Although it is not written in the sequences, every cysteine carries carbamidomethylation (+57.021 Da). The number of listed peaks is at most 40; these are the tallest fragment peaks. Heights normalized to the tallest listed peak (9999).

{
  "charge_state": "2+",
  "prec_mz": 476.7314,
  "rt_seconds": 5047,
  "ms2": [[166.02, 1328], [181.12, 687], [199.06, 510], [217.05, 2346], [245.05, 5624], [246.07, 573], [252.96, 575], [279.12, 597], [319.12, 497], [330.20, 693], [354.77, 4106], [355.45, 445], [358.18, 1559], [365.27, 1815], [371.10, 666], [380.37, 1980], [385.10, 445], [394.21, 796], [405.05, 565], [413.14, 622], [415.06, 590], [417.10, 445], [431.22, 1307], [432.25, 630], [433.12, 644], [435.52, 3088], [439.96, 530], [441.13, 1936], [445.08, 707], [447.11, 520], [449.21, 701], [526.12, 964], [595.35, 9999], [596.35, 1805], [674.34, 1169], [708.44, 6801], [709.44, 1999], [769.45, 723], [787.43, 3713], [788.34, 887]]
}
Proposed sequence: DEICRLF (confident)
Mods: only the fixed ones; Mass error: -0.2 ppm; Cleavages seen: 4 of 6; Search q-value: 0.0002; Taxon: Schizosaccharomyces pombe; Observed mass: 951.448 Da; Residues the ladder does not order: D1-E2, C4-R5
Explained peaks: 166.02 = y_1; 279.12 = y_2; 595.35 = y_4; 708.44 = y_5; 354.77 = y_5^2; 245.05 = b_2; 358.18 = b_3; 674.34 = b_5; 787.43 = b_6; 769.45 = b_6-H2O; 217.05 = a_2; 330.20 = a_3; 596.35 = y_4 iso1; 709.44 = y_5 iso1; 788.34 = b_6 iso1

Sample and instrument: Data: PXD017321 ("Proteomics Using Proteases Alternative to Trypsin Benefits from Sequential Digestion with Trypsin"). Species of origin: Schizosaccharomyces pombe OY26. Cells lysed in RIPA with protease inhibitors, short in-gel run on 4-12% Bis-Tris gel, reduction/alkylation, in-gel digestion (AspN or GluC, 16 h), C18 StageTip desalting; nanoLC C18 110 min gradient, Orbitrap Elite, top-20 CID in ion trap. The peptides come from proteins digested with Asp-N. Spectra were acquired by CID fragmentation; the instrument was LTQ Orbitrap Elite. Fragment tolerance: 0.5 m/z.